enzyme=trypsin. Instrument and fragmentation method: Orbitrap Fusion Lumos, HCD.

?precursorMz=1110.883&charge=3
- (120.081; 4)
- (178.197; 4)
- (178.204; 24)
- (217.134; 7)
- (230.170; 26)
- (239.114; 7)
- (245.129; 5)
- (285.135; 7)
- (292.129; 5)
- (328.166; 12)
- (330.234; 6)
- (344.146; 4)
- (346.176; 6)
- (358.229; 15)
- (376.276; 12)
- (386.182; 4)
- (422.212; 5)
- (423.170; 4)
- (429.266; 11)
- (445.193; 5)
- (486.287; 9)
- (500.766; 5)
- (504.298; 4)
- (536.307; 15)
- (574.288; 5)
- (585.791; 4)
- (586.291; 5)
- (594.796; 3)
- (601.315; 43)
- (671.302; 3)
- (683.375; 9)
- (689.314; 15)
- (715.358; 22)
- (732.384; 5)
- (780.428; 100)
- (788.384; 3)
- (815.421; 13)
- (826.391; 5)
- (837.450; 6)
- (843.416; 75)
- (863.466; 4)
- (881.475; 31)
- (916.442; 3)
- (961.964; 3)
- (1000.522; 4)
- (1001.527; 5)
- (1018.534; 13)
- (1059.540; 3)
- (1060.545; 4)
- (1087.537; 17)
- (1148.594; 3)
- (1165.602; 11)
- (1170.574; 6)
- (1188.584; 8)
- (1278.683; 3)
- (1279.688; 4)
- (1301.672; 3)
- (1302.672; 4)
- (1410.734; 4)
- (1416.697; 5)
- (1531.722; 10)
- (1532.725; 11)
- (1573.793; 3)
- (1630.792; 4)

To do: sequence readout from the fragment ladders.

Precursor at m/z 1110.883 and 3+, hence neutral mass 3329.627 Da.

The y-ion series, read from the C-terminus, with a start of 19.018 (water plus a proton):
y1 376.276: +357.258 = K(+229.16)
y2 536.307: +160.031 = C(+57.02)
y3 683.375: +147.068 = F
y4 780.428: +97.053 = P
y5 881.475: +101.047 = T
y6 1018.534: +137.059 = H
y7 1165.602: +147.068 = F
y8 1278.683: +113.081 = L/I
Gap between the last y ion and the whole peptide (MH+): 2051.95 = a stretch of undetermined residues

With a proton (1.007) as the starting point, the b ladder from the N-terminus reads:
b1 358.229: +357.222 = Q with the terminal +229.16
b2 429.266: +71.037 = A
b3 486.287: +57.021 = G
b4 601.315: +115.028 = possibly D
b5 715.358: +114.043 = N
b6 843.416: +128.058 = Q
b8 1087.537: +244.121 = a mass that would fit F + P, or L/I + M
b9 1188.584: +101.047 = T
b10 1301.672: +113.088 = L/I
b11 1416.697: +115.025 = D
b12 1531.722: +115.025 = D
b13 1630.792: +99.070 = V

Given the precursor mass, the b ion at 1630.792 and the y ion at 1278.683 break bonds that are 422.17 apart: a stretch of undetermined residues

That gives (tmt)-QAG[gap 115.028]NQ[gap 244.121]TLDDV[gap 422.17]LFHTPFC(cam)K(tmt); these steps do not settle the rest. I and L are not distinguished.

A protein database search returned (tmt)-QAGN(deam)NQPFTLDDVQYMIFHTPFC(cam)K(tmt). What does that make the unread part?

115.028 = N(deam) (calculated 115.027)
244.121 = PF (calculated 244.121)
422.17 = QYM (calculated 422.162)
Its calculated mass is 3329.626 Da, and the precursor gives 3329.627.

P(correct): 98%
Labelled peaks: y1 +K(tmt) 376.28, y2 +C(cam) 536.31, y3 +F 683.38, y4 +P 780.43, y5 +T 881.48, y6 +H 1018.53, y7 +F 1165.60, y8 +I 1278.68, b1 +(tmt)-Q 358.23, b2 +A 429.27, b3 +G 486.29, b4 +N(deam) 601.32, b5 +N 715.36, b6 +Q 843.42, b8 +PF 1087.54, b9 +T 1188.58, b10 +L 1301.67, b11 +D 1416.70, b12 +D 1531.72, b13 +V 1630.79, y5-18 863.47, y6-18 1000.52, y6-18^2 500.77, b6-17 826.39, b9-18 1170.57, a1 330.23, a6 815.42, a8 1059.54, int. PF-28 217.13, int. HT 239.11, int. PF 245.13, int. FH 285.14, int. QY 292.13, int. PFT-18 328.17, int. LDD 344.15, int. PFT 346.18, int. FHT 386.18, int. QYM 423.17, int. TLDD 445.19, int. PFTLD 574.29, int. PFTLDD 689.31, imm(F) 120.08, tag ion 230.17, y6-18+i 1001.53, a8+i 1060.55, y8+i 1279.69, b10+i 1302.67, b12+i 1532.73